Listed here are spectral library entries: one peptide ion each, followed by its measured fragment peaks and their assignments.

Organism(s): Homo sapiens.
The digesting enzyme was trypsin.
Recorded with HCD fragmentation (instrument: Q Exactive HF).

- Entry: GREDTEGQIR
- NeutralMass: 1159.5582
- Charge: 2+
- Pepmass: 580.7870
156.114|131; 158.092|314 "y(1)-NH3"; 172.108|104; 175.119|999 "y(1)"; 175.470|88; 186.088|131 "internal GQ"
191.118|147; 197.104|770 "b(2)-NH3"; 197.121|109; 213.278|187; 213.303|692; 214.130|231 "b(2)"
271.178|139 "y(2)-NH3"; 288.202|121 "y(2)"; 326.146|99 "b(3)-NH3"; 386.217|120; 418.197|115; 458.200|649 "b(4)"
473.282|758 "y(4)"; 543.762|288 "y(9)-NH3^2+"; 558.772|163; 559.261|129; 563.263|114; 572.279|203 "precursor-NH3^2+"
602.330|163 "y(5)"; 660.291|154 "a(6)"; 688.288|401 "b(6)"; 703.375|832 "y(6)"; 745.314|362 "b(7)"; 818.396|488 "y(7)"
845.376|266 "a(8)"; 873.374|895 "b(8)"; 874.362|327; 929.434|164 "y(8)-H2O"; 947.442|739 "y(8)"; 958.456|339
1004.474|117
Conf.: confident